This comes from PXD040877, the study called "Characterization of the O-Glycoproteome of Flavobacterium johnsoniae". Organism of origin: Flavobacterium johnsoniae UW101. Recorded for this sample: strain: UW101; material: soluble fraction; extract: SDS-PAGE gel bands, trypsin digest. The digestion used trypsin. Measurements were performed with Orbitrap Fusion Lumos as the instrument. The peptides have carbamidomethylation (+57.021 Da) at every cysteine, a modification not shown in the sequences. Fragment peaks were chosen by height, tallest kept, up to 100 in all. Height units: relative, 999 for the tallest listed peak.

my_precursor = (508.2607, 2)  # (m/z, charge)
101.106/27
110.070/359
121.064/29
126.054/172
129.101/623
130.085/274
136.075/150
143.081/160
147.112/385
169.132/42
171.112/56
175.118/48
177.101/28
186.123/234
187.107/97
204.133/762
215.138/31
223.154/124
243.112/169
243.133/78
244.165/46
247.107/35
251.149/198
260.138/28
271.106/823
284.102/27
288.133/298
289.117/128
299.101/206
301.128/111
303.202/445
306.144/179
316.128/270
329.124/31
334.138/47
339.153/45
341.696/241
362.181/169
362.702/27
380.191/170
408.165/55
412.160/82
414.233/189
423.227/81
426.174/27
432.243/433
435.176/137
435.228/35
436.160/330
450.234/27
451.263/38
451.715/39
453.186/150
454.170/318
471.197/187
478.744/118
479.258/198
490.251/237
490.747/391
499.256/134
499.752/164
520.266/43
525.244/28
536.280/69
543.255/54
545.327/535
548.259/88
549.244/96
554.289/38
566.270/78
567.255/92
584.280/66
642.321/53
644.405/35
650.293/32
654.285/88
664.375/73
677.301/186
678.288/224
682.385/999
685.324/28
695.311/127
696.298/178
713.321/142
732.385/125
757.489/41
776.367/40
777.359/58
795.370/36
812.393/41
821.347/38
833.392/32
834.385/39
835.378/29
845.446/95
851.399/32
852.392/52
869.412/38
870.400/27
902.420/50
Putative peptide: [Acetyl]-QYHIEVGK
ID confidence: moderate, 80%
Other contenders: something unlisted (very low, 20%)
Peak identities:
| m/z | ion |
|---|---|
| 147.112 | y1 |
| 204.133 | y2 |
| 303.202 | y3 |
| 432.243 | y4 |
| 545.327 | y5 |
| 682.385 | y6 |
| 341.696 | y6(2+) |
| 845.446 | y7 |
| 423.227 | y7(2+) |
| 334.138 | b2 |
| 471.197 | b3 |
| 584.280 | b4 |
| 713.321 | b5 |
| 812.393 | b6 |
| 869.412 | b7 |
| 129.101 | y1-H2O |
| 130.085 | y1-NH3 |
| 186.123 | y2-H2O |
| 187.107 | y2-NH3 |
| 414.233 | y4-H2O |
| 664.375 | y6-H2O |
| 316.128 | b2-H2O |
| 453.186 | b3-H2O |
| 454.170 | b3-NH3 |
| 566.270 | b4-H2O |
| 567.255 | b4-NH3 |
| 695.311 | b5-H2O |
| 696.298 | b5-NH3 |
| 795.370 | b6-NH3 |
| 851.399 | b7-H2O |
| 852.392 | b7-NH3 |
| 143.081 | a1 |
| 306.144 | a2 |
| 685.324 | a5 |
| 499.256 | prec-H2O(2+) |
| 499.752 | prec-NH3(2+) |
| 215.138 | int(IE-CO) |
| 223.154 | int(HI-CO) |
| 243.133 | int(IE) |
| 251.149 | int(HI) |
| 301.128 | int(YH) |
| 362.181 | int(HIE-H2O) |
| 380.191 | int(HIE) |
| 479.258 | int(HIEV) |
| 543.255 | int(YHIE) |
| 101.106 | K immonium |
| 110.070 | H immonium |
| 136.075 | Y immonium |